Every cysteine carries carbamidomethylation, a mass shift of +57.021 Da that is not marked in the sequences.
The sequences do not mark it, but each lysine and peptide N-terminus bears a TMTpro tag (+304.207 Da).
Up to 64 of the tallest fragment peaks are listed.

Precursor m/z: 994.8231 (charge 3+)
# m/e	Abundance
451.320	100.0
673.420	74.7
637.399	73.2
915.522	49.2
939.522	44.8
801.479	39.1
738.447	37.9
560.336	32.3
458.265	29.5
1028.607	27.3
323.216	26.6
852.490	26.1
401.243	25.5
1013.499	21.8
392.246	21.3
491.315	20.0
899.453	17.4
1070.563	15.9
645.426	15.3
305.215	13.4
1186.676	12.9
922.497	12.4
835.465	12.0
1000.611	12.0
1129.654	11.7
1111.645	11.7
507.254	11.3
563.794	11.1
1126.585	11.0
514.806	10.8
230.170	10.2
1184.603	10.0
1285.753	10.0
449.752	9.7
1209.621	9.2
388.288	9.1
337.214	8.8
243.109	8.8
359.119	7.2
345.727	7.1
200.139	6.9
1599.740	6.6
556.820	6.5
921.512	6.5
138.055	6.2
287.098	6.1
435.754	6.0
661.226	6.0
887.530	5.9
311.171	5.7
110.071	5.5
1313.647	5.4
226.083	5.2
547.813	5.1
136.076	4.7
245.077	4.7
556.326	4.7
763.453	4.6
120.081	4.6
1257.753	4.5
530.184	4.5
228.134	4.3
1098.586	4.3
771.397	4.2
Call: SVS[+79.9663]IQNITGVGNDENMSNTWK - 99%
Chemical formula: C111[13C]14H203N30[15N]4O45PS; Theoretical neutral mass: 2981.4451 Da; Matched intensity: 73%; Order not shown by the fragments: S3-I4, T8-V10, G11-D13
Identified fragments:
- 200.139: int. NI-CO
- 228.134: int. NI
- 243.109: int. QN
- 245.077: int. DE
- 287.098: int. GND
- 305.215: cleaved tag
- 359.119: int. NDE
- 392.246: b1
- 451.320: y1
- 491.315: b2
- 560.336: b3-H3PO4
- 637.399: y2
- 673.420: b4-H3PO4
- 738.447: y3
- 771.397: b4
- 801.479: b5-H3PO4
- 835.465: y4-NH3
- 852.490: y4
- 899.453: b5
- 915.522: b6-H3PO4
- 921.512: y5-H2O
- 922.497: y5-NH3
- 939.522: y5
- 1013.499: b6
- 1028.607: b7-H3PO4
- 1070.563: y6
- 1098.586: a7
- 1126.585: b7
- 1129.654: b8-H3PO4
- 1184.603: y7
- 1186.676: b9-H3PO4
- 1209.621: b8-H2O
- 1285.753: b10-H3PO4
- 1313.647: y8
- 1599.740: y11

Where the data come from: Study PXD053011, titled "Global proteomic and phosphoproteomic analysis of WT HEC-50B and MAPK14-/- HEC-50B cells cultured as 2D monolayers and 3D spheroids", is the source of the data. Material from Homo sapiens was analysed. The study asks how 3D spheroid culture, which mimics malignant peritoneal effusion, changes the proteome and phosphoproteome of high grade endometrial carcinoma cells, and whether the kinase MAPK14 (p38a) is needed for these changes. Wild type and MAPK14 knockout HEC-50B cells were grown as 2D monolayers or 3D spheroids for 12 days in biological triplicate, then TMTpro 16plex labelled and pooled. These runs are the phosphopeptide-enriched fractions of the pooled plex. The sample: strain: HEC-50B; material: cells; time: 12 days culture; extract: phosphopeptides (Fe-NTA enrichment); mixed conditions: wild type and MAPK14 knockout, 2D monolayer and 3D spheroid; fraction: 1. Peptides were generated by digestion with trypsin. The mass spectrometer used was Orbitrap Exploris 480, with HCD as the fragmentation method.